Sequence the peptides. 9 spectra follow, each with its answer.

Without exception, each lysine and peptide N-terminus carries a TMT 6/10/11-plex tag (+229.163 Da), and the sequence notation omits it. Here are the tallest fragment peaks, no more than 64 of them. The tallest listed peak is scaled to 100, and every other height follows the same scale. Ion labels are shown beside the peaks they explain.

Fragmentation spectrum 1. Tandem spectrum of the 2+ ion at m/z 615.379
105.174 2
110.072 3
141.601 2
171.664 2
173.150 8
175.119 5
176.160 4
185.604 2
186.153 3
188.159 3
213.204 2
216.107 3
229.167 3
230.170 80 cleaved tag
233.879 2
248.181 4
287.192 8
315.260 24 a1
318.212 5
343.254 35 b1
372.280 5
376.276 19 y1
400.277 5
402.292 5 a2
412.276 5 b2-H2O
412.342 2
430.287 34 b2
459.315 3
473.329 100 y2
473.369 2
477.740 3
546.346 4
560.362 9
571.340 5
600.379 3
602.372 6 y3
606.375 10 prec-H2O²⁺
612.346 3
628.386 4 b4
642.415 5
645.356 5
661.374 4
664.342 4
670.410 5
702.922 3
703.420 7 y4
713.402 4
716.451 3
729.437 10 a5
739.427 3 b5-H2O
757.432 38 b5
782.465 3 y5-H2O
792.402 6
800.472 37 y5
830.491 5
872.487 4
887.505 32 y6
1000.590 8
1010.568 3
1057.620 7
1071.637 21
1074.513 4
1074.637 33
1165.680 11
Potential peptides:
1. LSPTEPK (99%)
Calculated monoisotopic mass: 1228.7433 Da

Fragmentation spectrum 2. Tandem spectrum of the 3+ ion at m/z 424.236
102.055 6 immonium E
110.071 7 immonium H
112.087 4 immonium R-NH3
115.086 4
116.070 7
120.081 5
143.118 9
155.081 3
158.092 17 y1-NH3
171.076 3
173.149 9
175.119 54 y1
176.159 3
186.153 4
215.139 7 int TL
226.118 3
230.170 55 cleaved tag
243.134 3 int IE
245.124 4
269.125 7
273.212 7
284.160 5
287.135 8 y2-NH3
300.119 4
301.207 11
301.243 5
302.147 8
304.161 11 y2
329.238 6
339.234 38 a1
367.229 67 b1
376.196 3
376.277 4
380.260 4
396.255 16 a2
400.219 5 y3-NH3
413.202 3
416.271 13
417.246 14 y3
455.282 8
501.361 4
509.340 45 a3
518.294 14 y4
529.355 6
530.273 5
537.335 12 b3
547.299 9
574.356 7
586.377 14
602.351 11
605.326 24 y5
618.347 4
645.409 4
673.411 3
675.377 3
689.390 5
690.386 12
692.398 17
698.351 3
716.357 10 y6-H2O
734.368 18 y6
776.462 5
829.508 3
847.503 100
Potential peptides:
1. HGIESTLER (99%)
Calculated monoisotopic mass: 1269.6880 Da
Protein's organism: Canis lupus

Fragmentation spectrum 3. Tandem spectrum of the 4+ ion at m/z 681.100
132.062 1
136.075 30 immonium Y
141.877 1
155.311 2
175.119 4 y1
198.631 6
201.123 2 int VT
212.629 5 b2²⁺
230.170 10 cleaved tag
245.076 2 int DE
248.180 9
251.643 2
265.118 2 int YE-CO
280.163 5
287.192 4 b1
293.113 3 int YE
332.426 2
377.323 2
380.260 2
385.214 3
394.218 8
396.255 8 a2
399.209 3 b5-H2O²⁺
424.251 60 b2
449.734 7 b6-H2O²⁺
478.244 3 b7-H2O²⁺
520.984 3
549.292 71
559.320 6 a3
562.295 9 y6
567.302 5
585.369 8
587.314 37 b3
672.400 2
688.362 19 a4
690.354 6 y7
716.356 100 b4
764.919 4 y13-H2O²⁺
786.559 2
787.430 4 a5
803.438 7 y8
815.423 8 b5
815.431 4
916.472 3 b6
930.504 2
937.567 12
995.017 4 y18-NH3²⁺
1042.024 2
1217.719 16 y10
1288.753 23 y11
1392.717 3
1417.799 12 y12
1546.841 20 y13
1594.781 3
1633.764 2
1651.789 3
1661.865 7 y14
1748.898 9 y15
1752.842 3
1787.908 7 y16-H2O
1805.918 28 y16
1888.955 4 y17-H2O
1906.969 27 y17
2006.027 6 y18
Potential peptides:
1. GHYEVTGSDEEAGKLQGSGVSR (99%)
Calculated monoisotopic mass: 2720.3771 Da
Protein's organism: Canis lupus

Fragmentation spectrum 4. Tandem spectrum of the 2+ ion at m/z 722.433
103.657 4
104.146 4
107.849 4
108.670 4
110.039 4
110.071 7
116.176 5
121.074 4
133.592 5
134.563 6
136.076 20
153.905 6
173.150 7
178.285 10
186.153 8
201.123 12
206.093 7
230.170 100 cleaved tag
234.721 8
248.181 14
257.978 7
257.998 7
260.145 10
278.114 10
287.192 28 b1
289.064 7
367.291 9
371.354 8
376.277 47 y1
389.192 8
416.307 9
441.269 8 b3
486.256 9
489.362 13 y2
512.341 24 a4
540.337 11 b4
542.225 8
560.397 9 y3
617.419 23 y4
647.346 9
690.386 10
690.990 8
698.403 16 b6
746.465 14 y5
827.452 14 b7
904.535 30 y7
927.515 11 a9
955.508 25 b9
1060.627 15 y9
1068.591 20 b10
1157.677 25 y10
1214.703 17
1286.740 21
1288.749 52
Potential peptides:
1. GPGVGTEGALK (99%)
Calculated monoisotopic mass: 1442.8499 Da
Protein's organism: Canis lupus

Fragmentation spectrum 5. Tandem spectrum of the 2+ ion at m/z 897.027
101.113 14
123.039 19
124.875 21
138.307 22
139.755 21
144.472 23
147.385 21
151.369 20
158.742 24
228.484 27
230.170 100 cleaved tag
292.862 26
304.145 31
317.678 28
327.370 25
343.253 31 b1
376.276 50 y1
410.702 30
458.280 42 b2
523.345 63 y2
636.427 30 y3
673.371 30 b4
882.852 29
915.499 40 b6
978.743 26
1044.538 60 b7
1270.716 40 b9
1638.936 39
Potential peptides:
1. LDNTLEEIIFK (99%)
Calculated monoisotopic mass: 1792.0388 Da
Protein's organism: Canis lupus

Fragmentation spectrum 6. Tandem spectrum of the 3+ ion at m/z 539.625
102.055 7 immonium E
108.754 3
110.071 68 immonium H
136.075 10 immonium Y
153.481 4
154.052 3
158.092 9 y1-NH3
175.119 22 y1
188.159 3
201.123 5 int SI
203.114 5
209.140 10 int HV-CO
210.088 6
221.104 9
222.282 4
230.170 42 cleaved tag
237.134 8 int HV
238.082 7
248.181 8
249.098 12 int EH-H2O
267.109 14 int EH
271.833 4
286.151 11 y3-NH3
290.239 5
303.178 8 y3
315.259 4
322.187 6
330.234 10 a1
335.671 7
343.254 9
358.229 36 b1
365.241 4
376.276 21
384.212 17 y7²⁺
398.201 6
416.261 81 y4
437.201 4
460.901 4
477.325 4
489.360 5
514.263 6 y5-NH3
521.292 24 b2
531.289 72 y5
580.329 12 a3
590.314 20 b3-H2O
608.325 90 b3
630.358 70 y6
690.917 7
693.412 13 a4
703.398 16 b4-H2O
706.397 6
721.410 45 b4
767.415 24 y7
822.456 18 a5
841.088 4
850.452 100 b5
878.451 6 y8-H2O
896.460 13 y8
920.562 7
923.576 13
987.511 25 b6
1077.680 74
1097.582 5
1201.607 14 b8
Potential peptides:
1. QYSIEHVDLGAR (99%)
Calculated monoisotopic mass: 1615.8521 Da

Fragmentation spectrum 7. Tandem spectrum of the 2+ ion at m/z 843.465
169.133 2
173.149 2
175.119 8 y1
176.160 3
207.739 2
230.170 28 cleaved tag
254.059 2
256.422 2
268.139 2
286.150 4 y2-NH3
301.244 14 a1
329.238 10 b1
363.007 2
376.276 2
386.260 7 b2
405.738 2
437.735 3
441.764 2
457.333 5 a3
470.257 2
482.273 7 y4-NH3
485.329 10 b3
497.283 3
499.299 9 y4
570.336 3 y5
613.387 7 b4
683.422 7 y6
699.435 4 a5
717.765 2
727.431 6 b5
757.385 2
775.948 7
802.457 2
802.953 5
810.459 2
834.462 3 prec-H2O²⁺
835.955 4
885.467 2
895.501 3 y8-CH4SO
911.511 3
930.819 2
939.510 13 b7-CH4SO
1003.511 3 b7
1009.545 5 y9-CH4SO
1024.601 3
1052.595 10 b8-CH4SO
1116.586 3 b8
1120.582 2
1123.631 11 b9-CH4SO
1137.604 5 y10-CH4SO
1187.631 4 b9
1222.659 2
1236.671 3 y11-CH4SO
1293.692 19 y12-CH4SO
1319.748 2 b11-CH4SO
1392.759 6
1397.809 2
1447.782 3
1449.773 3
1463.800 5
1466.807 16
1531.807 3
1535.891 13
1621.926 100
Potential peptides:
1. VGVQNM[Oxidation]ELAPVQR (99%)
Calculated monoisotopic mass: 1684.9133 Da

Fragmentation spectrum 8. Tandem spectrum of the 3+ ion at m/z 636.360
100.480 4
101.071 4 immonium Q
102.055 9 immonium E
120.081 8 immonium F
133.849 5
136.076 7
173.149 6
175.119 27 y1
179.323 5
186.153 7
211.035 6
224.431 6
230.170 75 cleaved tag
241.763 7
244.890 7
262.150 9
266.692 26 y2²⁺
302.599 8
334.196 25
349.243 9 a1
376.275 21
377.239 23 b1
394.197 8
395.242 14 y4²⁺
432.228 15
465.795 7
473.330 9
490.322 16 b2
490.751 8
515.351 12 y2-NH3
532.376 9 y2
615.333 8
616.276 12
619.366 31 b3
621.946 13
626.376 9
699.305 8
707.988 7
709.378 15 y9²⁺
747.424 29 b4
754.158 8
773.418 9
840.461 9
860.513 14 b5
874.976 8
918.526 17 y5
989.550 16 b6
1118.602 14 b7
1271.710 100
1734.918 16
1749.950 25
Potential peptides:
1. FLEQLEEQEKR (99%)
Calculated monoisotopic mass: 1906.0566 Da
Protein's organism: Canis lupus

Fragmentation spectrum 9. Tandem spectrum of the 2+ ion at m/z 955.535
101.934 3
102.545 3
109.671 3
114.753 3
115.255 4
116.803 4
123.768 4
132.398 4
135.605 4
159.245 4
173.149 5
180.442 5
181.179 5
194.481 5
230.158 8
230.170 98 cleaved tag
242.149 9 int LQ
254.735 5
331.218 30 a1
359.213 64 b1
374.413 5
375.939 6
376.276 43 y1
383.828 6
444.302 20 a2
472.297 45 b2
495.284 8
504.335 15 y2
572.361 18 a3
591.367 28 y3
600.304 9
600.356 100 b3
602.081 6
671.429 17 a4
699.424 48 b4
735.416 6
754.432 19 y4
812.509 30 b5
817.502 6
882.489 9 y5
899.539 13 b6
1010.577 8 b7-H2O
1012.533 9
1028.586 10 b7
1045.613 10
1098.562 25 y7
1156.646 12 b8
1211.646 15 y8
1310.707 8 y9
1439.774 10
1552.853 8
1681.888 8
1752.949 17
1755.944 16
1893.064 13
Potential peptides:
1. ELQVLSEQYSQK (99%)
Calculated monoisotopic mass: 1909.0562 Da

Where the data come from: The sample originates from Canis lupus familiaris. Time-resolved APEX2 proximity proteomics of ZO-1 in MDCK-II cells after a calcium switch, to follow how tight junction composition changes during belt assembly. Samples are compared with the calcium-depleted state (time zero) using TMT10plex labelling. Peptides were produced with trypsin as the protease. Spectra from Orbitrap Fusion Lumos.